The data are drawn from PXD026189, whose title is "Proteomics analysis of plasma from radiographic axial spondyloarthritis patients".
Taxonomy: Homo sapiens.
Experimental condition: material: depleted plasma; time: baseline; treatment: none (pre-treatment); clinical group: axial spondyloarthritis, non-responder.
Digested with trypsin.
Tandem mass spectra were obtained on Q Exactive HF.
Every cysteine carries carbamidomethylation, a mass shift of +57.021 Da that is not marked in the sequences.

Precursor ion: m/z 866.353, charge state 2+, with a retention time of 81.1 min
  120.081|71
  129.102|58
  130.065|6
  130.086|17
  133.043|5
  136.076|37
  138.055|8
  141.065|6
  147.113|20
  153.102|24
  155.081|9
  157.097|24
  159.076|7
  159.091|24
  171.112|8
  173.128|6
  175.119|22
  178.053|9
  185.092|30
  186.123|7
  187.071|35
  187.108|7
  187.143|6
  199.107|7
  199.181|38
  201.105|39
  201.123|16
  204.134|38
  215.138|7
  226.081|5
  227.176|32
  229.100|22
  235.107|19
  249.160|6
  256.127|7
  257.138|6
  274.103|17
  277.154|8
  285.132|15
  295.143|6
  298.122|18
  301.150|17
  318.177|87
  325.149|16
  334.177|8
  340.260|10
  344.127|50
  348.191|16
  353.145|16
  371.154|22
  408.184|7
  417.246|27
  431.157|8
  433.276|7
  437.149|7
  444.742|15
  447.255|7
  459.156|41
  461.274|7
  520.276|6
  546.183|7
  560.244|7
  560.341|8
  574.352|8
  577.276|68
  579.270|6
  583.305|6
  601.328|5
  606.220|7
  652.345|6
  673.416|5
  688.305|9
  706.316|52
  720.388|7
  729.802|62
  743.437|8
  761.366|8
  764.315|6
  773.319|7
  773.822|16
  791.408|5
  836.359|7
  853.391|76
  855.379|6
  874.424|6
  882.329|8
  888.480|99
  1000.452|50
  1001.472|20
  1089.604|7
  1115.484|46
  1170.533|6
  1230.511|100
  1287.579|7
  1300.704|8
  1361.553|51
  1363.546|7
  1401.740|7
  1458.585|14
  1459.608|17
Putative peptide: ADSPMDDFFQ(deam)CVNGK, confident, 99%
Modified residues: deamidation on Q10 | Molecular formula: C73H106N18O27S2 | Monoisotopic mass: 1730.6916 Da | Explained intensity: 62% | Bonds covered: 13 of 14 | Source protein: Complement factor I (CFI, P05156) | Position in protein: 219-233 | Order not shown by the fragments: A1-D2
Identified fragments:
| m/z | ion |
|---|---|
| 120.081 | Imm-F |
| 129.102 | y(1)-H2O |
| 130.086 | y(1)-NH3 |
| 133.043 | Imm-C(cam) |
| 147.113 | y(1) |
| 157.097 | SP-CO internal |
| 159.076 | a(2) |
| 185.092 | SP internal |
| 186.123 | y(2)-H2O |
| 187.071 | b(2) |
| 187.108 | y(2)-NH3 |
| 201.105 | PM-CO internal |
| 204.134 | y(2) |
| 229.100 | PM internal |
| 274.103 | b(3) |
| 295.143 | FF internal |
| 301.150 | y(3)-NH3 |
| 318.177 | y(3) |
| 344.127 | PMD internal |
| 353.145 | b(4)-H2O |
| 371.154 | b(4) |
| 417.246 | y(4) |
| 431.157 | DSPM internal |
| 437.149 | FQ(deam)C internal |
| 459.156 | PMDD internal |
| 560.244 | y(5)-NH3 |
| 577.276 | y(5) |
| 606.220 | PMDDF internal |
| 706.316 | y(6) |
| 729.802 | y(12)++ |
| 764.315 | y(13)-H2O++ |
| 773.319 | y(13)++ |
| 836.359 | y(7)-NH3 |
| 853.391 | y(7) |
| 1000.452 | y(8) |
| 1115.484 | y(9) |
| 1230.511 | y(10) |
| 1361.553 | y(11) |
| 1458.585 | y(12) |